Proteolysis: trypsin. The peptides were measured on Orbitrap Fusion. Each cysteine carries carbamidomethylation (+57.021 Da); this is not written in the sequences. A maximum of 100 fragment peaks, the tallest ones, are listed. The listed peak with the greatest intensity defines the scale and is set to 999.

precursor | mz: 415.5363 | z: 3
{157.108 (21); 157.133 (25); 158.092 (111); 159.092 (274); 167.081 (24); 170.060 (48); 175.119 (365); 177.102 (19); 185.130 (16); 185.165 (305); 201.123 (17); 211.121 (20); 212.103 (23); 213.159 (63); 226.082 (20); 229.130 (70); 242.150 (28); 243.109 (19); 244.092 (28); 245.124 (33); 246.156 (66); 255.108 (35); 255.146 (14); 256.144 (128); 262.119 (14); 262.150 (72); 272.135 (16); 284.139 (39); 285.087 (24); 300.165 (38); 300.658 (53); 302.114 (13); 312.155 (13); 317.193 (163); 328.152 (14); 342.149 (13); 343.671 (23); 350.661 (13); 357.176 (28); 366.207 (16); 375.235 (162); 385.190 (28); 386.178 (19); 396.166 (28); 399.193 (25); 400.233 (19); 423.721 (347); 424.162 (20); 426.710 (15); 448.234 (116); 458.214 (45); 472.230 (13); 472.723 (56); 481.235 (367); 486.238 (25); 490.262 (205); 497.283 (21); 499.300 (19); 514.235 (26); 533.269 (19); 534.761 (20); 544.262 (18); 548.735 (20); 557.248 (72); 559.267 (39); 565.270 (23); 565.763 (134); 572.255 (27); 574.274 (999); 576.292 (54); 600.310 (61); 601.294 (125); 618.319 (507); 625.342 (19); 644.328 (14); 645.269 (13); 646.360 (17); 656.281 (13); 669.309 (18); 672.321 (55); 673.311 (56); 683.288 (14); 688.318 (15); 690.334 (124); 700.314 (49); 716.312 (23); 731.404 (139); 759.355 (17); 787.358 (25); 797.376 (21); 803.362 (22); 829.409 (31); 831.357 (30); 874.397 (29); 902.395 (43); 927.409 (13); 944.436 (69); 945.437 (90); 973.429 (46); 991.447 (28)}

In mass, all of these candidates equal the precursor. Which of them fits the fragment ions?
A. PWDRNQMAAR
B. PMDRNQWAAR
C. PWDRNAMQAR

A fits best.

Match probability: 0.99
Peak assignments: 157.108 -> y1-H2O+; 158.092 -> y1-NH3+; 159.092 -> Imm-W; 175.119 -> y1+; 229.130 -> y2-NH3+; 243.109 -> int NQ; 246.156 -> y2+; 256.144 -> a2+; 272.135 -> int DR; 284.139 -> b2+; 300.165 -> y3-NH3+; 302.114 -> int WD; 317.193 -> y3+; 386.178 -> int DRN; 423.721 -> y7++; 448.234 -> y4+; 458.214 -> int WDR; 472.230 -> y8-H2O++; 472.723 -> y8-NH3++; 481.235 -> y8++; 514.235 -> int DRNQ; 559.267 -> y5-NH3+; 565.270 -> y9-H2O++; 565.763 -> y9-NH3++; 572.255 -> int WDRN; 574.274 -> y9++; 576.292 -> y5+; 669.309 -> b5+; 673.311 -> y6-NH3+; 690.334 -> y6+; 797.376 -> b6+; 829.409 -> y7-NH3+; 944.436 -> y8-NH3+
Apparently also in the isolation window: VLQDISR [z=2] - 213.159 -> b2+; 262.150 -> y2+; 375.235 -> y3+; 490.262 -> y4+; 618.319 -> y5+; 731.404 -> y6+